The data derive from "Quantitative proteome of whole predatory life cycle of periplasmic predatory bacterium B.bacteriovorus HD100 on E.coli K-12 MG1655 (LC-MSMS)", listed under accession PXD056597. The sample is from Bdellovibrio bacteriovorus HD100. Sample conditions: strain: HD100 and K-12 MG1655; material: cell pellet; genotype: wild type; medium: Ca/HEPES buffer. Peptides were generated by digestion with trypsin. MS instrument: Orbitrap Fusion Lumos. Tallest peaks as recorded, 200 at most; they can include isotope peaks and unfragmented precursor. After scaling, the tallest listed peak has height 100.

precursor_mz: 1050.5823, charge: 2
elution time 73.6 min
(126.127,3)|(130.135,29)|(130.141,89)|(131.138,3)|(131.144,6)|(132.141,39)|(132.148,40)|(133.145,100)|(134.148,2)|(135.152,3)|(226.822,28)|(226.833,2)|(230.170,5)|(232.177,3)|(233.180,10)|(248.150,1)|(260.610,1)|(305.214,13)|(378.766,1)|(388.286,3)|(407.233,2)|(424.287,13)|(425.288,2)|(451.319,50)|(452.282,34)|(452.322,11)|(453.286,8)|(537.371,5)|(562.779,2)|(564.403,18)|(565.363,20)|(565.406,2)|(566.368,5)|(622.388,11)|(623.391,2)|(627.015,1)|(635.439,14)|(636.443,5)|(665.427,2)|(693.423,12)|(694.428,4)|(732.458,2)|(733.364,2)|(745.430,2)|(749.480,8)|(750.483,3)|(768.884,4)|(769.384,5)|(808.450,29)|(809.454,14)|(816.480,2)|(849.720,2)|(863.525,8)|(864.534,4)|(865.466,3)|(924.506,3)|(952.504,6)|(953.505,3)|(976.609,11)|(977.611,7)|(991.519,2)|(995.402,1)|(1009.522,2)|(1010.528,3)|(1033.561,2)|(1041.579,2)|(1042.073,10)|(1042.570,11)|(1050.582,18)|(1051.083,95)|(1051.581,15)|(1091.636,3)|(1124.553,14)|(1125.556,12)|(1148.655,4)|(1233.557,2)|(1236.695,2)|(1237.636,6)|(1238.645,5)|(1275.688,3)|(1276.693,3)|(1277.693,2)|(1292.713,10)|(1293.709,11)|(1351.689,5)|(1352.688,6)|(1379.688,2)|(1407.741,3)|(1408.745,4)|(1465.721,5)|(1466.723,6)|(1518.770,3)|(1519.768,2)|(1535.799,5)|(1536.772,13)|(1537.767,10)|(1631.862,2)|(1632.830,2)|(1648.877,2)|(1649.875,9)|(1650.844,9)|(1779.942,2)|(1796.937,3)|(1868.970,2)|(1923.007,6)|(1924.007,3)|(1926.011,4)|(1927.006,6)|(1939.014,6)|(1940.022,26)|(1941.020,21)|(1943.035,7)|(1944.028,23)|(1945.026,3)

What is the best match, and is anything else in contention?
1. [TMTpro]-FLGADGSGDLNNAIK[TMTpro], 99%

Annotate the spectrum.
126.127: tag reporter
130.135: tag reporter
130.141: tag reporter
131.138: tag reporter
131.144: tag reporter
132.141: tag reporter
132.148: tag reporter
133.145: tag reporter
134.148: tag reporter
135.152: tag reporter
305.214: cleaved tag
424.287: a1
425.288: a1 isotope
451.319: y1
452.282: b1
452.322: y1 isotope
453.286: b1 isotope
537.371: a2
564.403: y2
565.363: b2
565.406: y2 isotope
566.368: b2 isotope
622.388: b3
623.391: b3 isotope
635.439: y3
636.443: y3 isotope
665.427: a4
693.423: b4
694.428: b4 isotope
732.458: y4-NH3
749.480: y4
750.483: y4 isotope
808.450: b5
809.454: b5 isotope
863.525: y5
864.534: y5 isotope
865.466: b6
924.506: a7
952.504: b7
953.505: b7 isotope
976.609: y6
977.611: y6 isotope
991.519: b8-H2O
1009.522: b8
1041.579: prec-H2O 2+
1042.073: prec-NH3 2+
1042.570: prec-NH3 2+ isotope
1050.582: prec 2+
1091.636: y7
1124.553: b9
1125.556: b9 isotope
1148.655: y8
1237.636: b10
1238.645: b10 isotope
1275.688: y10-NH3
1276.693: y10-NH3 isotope
1277.693: y10-NH3 2nd isotope
1292.713: y10
1293.709: y10 isotope
1351.689: b11
1352.688: b11 isotope
1407.741: y11
1408.745: y11 isotope
1465.721: b12
1466.723: b12 isotope
1535.799: y13
1632.830: b14-NH3
1648.877: y14

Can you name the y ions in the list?
y1, y2, y3, y4, y5, y6, y7, y8, y10, y11, y13 and y14.

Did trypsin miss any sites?
It has none.